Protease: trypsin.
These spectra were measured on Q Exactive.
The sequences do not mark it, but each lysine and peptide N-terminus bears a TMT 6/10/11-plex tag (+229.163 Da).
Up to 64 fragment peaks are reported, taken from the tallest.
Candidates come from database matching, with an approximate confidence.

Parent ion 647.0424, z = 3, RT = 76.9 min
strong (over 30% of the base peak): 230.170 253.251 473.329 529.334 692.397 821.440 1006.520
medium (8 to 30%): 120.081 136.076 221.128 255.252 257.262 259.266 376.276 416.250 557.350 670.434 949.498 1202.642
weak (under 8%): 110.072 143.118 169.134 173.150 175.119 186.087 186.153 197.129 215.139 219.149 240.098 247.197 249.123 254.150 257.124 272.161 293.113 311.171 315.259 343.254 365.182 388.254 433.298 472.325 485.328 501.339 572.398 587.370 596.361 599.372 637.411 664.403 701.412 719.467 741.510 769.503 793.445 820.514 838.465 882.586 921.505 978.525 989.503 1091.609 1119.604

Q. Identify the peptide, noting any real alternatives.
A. WLYEQGITFVPK
Match probability: 99%
Other candidates: none

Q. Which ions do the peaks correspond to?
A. 120.081 imm. F | 136.076 imm. Y | 169.134 int. VP-CO | 186.087 int. QG | 197.129 int. VP | 215.139 int. IT | 221.128 int. TF-CO | 230.170 tag ion | 249.123 int. TF | 254.150 int. GIT-H2O | 272.161 int. GIT | 293.113 int. YE | 376.276 y(1) | 388.254 a(1) | 416.250 b(1) | 473.329 y(2) | 501.339 a(2) | 529.334 b(2) | 572.398 y(3) | 664.403 a(3) | 692.397 b(3) | 719.467 y(4) | 793.445 a(4) | 820.514 y(5) | 821.440 b(4) | 921.505 a(5) | 949.498 b(5) | 978.525 a(6) | 989.503 b(6)-NH3 | 1006.520 b(6) | 1091.609 a(7) | 1119.604 b(7) | 1202.642 b(8)-H2O

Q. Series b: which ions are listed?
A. b1, b2, b3, b4, b5, b6 and b7.

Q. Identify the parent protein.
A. NADP-dependent oxidoreductase domain-containing protein (KIW84_020077, A0A9D4Y8Q0, Pisum sativum), residues 252 to 263 (shared; other genes: 1).